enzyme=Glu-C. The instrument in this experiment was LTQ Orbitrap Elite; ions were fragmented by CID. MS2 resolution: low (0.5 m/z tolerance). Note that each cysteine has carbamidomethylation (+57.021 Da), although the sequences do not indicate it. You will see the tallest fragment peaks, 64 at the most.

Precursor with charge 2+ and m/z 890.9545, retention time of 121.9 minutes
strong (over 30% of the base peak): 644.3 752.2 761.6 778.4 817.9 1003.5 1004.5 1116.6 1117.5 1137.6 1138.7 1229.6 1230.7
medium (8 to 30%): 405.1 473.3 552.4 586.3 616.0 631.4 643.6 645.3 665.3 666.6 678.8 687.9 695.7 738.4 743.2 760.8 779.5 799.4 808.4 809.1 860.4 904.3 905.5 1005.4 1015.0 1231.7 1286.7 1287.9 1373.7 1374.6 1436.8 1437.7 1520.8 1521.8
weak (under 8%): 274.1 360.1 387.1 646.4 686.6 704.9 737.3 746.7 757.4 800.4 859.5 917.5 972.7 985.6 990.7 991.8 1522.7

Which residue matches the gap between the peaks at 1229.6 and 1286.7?
The observed gap, 57.1, agrees with the residue mass of glycine (G), 57.0.

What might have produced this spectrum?
KESPSDPYVLLGSFLE
Conf.: high
Other contenders: n/a

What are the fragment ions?
y(5) 552.4, b(6) 644.3, b(6) isotope 645.3, y(6) 665.3, y(7) 778.4, y(7) isotope 779.5, y(8)-18 859.5, b(8) 904.3, b(9)-18 985.6, b(9) 1003.5, b(9) isotope 1004.5, b(10) 1116.6, b(10) isotope 1117.5, y(10) 1137.6, b(11) 1229.6, b(11) isotope 1230.7, b(12) 1286.7, b(13) 1373.7, b(13) isotope 1374.6, y(13) 1436.8, b(14) 1520.8, b(14) isotope 1521.8

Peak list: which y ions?
y5, y6, y7, y10 and y13.

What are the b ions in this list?
b6, b8, b9, b10, b11, b12, b13 and b14.

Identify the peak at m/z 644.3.
The ion b(6) accounts for m/z 644.3: the first 6 residues (KESPSD), charge 1+.

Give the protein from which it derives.
Hsp90 co-chaperone Cdc37 (cdc37, O94740), residues 75 to 90.